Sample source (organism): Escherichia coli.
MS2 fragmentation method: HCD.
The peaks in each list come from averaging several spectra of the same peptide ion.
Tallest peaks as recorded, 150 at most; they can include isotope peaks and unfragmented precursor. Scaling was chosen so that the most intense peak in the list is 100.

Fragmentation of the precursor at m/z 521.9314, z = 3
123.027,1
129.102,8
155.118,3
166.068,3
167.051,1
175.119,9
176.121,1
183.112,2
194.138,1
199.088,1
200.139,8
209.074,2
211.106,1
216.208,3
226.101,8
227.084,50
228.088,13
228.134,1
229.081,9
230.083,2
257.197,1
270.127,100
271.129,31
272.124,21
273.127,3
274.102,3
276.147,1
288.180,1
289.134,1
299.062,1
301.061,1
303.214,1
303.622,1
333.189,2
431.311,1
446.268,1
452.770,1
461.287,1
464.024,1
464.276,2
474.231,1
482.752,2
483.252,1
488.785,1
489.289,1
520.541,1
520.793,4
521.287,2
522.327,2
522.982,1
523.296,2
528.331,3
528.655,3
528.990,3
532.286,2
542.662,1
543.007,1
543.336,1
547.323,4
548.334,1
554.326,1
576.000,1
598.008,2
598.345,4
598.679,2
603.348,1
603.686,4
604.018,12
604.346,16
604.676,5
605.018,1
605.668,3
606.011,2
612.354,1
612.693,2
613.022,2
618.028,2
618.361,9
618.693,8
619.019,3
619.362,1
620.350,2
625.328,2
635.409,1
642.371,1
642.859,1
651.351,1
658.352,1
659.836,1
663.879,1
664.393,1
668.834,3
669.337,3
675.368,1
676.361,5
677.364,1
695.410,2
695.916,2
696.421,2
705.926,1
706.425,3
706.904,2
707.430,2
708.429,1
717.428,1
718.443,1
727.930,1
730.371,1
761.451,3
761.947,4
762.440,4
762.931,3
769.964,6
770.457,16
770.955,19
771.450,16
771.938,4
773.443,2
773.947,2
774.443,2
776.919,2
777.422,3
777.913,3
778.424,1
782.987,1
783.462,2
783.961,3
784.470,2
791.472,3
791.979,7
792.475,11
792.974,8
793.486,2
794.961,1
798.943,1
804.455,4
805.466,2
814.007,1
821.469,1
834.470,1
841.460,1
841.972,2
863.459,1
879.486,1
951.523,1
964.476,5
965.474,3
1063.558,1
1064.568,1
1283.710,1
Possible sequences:
1. NLSGEVC(+57.02)KETLGTR 90%
Modified residues: carbamidomethylation on C7
Molecular formula: C63H110N20O24S
Theoretical neutral mass: 1562.7723 Da
Protein: Protein Syd (syd, P0A8U0)
Residues: 148-161
Fragment matches: 175.119 [y1+], 176.121 [y1+ isotope], 200.139 [a2+], 211.106 [b2-NH3+], 228.134 [b2+], 333.189 [y3+], 446.268 [y4+], 474.231 [y8-NH3++], 482.752 [y8++], 483.252 [y8++ isotope], 532.286 [y9++], 547.323 [y5+], 548.334 [y5+ isotope], 625.328 [y11++], 658.352 [y6-H2O+], 659.836 [y12-H2O++], 668.834 [y12++], 669.337 [y12++ isotope], 676.361 [y6+], 677.364 [y6+ isotope], 804.455 [y7+], 805.466 [y7+ isotope], 964.476 [y8+], 965.474 [y8+ isotope], 1063.558 [y9+], 1064.568 [y9+ isotope]